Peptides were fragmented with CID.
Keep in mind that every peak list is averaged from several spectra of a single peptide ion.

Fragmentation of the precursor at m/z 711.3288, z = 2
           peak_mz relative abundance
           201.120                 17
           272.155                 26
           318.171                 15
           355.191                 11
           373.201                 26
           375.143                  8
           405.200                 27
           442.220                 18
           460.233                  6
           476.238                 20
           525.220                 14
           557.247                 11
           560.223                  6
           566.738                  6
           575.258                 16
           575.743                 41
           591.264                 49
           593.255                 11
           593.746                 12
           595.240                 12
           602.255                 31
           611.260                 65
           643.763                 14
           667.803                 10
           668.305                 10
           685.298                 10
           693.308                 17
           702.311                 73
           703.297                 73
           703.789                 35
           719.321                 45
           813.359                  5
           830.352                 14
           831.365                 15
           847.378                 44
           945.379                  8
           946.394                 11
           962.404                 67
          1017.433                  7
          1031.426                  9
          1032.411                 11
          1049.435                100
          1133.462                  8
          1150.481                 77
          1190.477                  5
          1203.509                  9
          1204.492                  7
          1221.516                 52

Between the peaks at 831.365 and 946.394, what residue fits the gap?
The distance between the peaks is 115.029, which fits the residue mass of aspartate (D), 115.027.

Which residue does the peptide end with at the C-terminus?
Lysine, written K.

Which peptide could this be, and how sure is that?
SLATSDQQDASGNK (prob. 99%)

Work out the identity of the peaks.
b2: 201.120
b3: 272.155
y3: 318.171
b4-H2O: 355.191
b4: 373.201
ATSD internal: 375.143
y4: 405.200
b5-H2O: 442.220
b5: 460.233
y5: 476.238
y10++: 525.220
b6-H2O: 557.247
y11-H2O++: 566.738
b6: 575.258
y11++: 575.743
y6: 591.264
y12-H2O++: 602.255
y12++: 611.260
y13++: 667.803
y13++ 13C: 668.305
b7-H2O: 685.298
prec-H2O++: 702.311
y7: 719.321
b8-H2O: 813.359
y8-NH3: 830.352
b8: 831.365
y8: 847.378
y9-NH3: 945.379
b9: 946.394
y9: 962.404
b10: 1017.433
y10-H2O: 1031.426
y10-NH3: 1032.411
y10: 1049.435
y11-NH3: 1133.462
y11: 1150.481
y12-H2O: 1203.509
y12-NH3: 1204.492
y12: 1221.516

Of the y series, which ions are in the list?
y3, y4, y5, y6, y7, y8, y9, y10, y11, y12 and y13.

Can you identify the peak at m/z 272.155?
That's b3 at m/z 272.155, in other words the first 3 residues (SLA), charge 1+.